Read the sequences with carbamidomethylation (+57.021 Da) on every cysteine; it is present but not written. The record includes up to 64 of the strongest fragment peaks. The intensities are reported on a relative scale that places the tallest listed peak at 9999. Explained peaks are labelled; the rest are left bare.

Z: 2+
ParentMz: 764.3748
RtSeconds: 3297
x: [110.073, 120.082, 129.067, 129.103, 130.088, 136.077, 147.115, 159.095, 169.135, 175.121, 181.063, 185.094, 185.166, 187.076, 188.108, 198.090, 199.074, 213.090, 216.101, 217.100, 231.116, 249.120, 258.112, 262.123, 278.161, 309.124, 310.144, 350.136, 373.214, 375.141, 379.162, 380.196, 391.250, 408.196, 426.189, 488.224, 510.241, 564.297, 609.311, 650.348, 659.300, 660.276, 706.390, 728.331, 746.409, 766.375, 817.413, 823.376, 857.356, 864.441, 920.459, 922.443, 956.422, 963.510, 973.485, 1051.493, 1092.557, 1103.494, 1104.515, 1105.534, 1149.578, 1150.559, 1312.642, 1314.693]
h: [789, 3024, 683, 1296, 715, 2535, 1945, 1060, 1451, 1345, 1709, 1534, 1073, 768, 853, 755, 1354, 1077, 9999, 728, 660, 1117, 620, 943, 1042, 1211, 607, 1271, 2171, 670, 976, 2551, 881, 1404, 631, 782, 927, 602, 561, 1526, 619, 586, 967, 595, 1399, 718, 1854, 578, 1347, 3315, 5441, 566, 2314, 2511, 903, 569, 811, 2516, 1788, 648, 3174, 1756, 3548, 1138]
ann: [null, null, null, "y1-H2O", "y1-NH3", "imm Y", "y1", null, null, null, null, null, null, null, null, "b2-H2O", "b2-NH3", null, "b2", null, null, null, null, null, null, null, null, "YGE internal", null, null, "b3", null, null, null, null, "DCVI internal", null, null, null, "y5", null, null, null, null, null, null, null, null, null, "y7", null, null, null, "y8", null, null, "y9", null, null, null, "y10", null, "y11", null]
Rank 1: SQYGEVVDCVIMK (almost certain)
PTMs: only the fixed ones | Elemental formula: C65H106N16O22S2 | Monoisotopic mass: 1526.7109 Da | Precursor error: +15.8 ppm | Matched intensity: 38% | Cleavages seen: 7 of 12 | Protein match: DAZ-associated protein 1 (DAZAP1, Q96EP5) | Residues: 31-43 | Order not shown by the fragments: S1-Q2, V7-D8, C9-M12

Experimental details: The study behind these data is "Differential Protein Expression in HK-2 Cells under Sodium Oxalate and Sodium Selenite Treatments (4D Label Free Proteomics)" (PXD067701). Organism(s): Homo sapiens. Sample details: strain: HK-2; material: cells; treatment: sodium oxalate. Cleavage enzyme: trypsin. These are HCD spectra acquired on Q Exactive.